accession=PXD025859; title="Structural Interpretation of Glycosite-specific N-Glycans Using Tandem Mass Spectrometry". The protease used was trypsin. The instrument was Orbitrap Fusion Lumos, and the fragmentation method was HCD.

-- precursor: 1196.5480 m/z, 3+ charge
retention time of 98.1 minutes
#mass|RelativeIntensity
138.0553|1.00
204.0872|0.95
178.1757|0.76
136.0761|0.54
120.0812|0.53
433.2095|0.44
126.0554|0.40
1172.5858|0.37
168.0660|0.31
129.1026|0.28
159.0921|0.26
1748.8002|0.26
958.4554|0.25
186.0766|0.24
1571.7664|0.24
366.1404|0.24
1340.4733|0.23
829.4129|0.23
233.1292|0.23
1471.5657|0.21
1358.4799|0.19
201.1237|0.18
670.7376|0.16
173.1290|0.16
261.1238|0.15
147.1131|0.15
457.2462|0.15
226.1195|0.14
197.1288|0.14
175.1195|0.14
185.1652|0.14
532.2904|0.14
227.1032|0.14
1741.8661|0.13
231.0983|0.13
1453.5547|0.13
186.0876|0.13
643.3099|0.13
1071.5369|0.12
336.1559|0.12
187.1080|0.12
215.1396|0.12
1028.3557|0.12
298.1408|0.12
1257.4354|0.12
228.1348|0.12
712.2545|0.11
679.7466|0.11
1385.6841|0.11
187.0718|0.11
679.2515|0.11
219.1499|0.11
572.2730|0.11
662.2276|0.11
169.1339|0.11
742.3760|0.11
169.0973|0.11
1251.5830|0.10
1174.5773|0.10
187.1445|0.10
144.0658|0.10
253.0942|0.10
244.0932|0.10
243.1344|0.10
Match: HDSEQDNSDNN[Deamidated]TIFVQGLGENVTIESVADYFK as its M+1 isotope
Certainty: fairly confident, 90%
Close rivals: -
Modified residues: deamidation on N11
Elemental formula: C153H228N40O60
Calculated mass: 3585.6019 Da
Backbone bonds with an ion: 18 of 31
Neutral mass: 3586.622 Da (M+1 peak)
What each peak is: 120.0812 [imm(F)] | 129.1026 [y1-H2O] | 136.0761 [imm(Y)] | 147.1131 [y1] | 228.1348 [int. GLG] | 253.0942 [b2] | 457.2462 [y3] | 572.2730 [y4] | 643.3099 [y5] | 670.7376 [b12-H2O++] | 679.7466 [b12++] | 712.2545 [b6] | 742.3760 [y6] | 829.4129 [y7] | 958.4554 [y8] | 1028.3557 [b9] | 1071.5369 [y9] | 1172.5858 [y10] | 1257.4354 [b11] | 1340.4733 [b12-H2O] | 1358.4799 [b12] | 1385.6841 [y12] | 1453.5547 [b13-H2O] | 1471.5657 [b13] | 1571.7664 [y14] | 1741.8661 [y16]